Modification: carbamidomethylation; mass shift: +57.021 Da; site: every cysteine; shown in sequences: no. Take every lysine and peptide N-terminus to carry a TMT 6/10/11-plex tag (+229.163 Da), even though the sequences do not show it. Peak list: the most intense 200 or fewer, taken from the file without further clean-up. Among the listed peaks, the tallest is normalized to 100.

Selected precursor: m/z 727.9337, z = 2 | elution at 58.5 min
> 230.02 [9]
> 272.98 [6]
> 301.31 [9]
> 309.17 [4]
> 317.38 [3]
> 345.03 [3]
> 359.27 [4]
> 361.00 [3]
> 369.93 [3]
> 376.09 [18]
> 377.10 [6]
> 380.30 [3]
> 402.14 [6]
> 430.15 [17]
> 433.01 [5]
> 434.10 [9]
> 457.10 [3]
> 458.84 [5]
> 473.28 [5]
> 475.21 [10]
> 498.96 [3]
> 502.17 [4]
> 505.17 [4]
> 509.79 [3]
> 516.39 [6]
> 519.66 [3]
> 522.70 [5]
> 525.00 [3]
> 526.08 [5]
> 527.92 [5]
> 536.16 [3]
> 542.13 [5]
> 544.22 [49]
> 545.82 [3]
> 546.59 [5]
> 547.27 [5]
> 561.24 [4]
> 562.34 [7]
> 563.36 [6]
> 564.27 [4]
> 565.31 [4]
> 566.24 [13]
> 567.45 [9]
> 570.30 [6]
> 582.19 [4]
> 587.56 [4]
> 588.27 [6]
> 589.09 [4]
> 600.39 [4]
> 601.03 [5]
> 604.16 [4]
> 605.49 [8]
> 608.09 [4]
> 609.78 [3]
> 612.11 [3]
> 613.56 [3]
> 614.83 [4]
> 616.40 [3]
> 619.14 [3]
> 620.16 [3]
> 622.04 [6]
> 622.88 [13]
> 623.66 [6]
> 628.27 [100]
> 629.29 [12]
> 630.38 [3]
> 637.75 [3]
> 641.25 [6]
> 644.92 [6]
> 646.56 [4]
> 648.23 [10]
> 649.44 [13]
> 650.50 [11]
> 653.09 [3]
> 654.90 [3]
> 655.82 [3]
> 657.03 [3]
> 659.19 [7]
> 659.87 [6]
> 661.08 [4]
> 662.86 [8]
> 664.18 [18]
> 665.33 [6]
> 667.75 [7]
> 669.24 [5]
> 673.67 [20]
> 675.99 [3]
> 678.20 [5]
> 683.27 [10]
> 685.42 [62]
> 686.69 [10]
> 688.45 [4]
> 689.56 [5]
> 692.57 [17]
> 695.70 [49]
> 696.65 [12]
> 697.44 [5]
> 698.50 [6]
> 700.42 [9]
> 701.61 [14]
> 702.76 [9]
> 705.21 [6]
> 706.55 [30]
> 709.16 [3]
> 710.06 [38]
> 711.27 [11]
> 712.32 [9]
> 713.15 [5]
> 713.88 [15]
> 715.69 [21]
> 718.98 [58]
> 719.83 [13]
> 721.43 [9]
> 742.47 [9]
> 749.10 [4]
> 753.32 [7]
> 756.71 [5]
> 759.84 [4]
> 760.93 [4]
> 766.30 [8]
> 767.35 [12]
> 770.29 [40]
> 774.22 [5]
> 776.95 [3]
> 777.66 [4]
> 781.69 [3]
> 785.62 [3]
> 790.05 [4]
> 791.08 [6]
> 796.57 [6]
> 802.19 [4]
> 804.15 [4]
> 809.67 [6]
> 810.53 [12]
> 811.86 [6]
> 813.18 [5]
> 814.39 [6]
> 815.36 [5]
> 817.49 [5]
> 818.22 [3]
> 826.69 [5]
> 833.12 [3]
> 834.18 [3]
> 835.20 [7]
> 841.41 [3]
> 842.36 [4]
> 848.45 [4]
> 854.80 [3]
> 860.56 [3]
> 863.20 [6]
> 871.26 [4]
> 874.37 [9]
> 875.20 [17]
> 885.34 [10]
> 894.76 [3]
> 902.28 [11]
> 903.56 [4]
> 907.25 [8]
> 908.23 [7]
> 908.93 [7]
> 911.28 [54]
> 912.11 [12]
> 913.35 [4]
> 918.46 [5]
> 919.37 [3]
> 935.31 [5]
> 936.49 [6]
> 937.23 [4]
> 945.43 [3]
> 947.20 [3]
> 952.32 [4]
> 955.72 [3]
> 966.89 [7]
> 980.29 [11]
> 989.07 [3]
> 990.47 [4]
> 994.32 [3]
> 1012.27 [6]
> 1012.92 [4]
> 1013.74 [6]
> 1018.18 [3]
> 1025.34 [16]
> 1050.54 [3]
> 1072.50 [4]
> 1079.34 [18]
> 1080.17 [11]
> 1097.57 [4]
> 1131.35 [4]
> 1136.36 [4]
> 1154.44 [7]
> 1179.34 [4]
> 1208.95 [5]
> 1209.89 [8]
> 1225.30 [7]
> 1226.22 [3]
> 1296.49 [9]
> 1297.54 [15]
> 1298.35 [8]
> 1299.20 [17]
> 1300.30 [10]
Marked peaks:
301.31	b1
376.09	y1
377.10	y1 M+1
402.14	a2
430.15	b2
475.21	y2
544.22	b3
588.27	y3
641.25	b4
685.42	y4
718.98	precursor-H2O++
770.29	b5
814.39	y5
911.28	y6
912.11	y6 M+1
980.29	b7
1025.34	y7
1079.34	b8
1080.17	b8 M+1
Best candidate: AENPEPLVK
Probability: 99%
Modified residues: only the fixed ones
Molecular formula: C60[13C]8H113N13[15N]2O19
Monoisotopic mass: 1453.8546 Da
Precursor error: -1.2 ppm
Matched intensity: 25%
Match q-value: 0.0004
Cleavage: one end was not made by the enzyme
Order not shown by the fragments: none

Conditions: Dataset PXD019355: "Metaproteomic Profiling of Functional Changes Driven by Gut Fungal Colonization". Sample organism: Mus musculus. Enzyme: trypsin. MS2 spectra: CID, acquired on Orbitrap Fusion Lumos. Fragment m/z values are accurate only to about 0.5.